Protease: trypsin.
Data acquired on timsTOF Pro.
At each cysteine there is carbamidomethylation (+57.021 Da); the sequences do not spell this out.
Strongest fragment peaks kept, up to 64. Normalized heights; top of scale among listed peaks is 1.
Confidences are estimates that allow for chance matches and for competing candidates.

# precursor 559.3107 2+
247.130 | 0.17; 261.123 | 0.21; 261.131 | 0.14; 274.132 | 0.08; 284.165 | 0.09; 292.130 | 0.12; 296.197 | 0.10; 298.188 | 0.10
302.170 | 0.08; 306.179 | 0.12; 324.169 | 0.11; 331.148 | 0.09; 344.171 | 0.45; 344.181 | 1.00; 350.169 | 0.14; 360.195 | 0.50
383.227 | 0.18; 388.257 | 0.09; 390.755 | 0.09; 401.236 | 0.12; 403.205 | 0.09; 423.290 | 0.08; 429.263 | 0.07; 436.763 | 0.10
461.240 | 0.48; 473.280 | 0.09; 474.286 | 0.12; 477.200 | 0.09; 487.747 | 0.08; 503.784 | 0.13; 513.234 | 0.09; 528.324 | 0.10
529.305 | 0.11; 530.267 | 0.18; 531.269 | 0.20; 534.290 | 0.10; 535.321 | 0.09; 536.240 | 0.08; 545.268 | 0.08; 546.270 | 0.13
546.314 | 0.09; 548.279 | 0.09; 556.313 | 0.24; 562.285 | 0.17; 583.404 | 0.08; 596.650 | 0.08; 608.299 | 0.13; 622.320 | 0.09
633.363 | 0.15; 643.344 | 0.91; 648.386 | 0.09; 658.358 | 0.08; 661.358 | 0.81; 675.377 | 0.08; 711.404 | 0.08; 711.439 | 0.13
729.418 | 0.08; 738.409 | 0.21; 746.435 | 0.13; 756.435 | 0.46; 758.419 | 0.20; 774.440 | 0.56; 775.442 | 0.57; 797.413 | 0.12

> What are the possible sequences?
M(ox)LVTSILPLD (99%)

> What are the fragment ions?
247.130 = y2, 261.131 = b2, 296.197 = b3-64, 302.170 = internal TSI, 344.181 = y3, 360.195 = b3, 401.236 = internal LVTS, 461.240 = b4, 530.267 = b5-18, 548.279 = b5, 633.363 = a6, 643.344 = b6-18, 661.358 = b6, 756.435 = b7-18, 758.419 = y7, 774.440 = b7

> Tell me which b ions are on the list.
b2, b3, b4, b5, b6 and b7.

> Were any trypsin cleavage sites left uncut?
Missed cleavages: none.

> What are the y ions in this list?
y2, y3 and y7.

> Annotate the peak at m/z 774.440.
m/z 774.440 represents b7, namely the first 7 residues (MLVTSIL), charge 1+.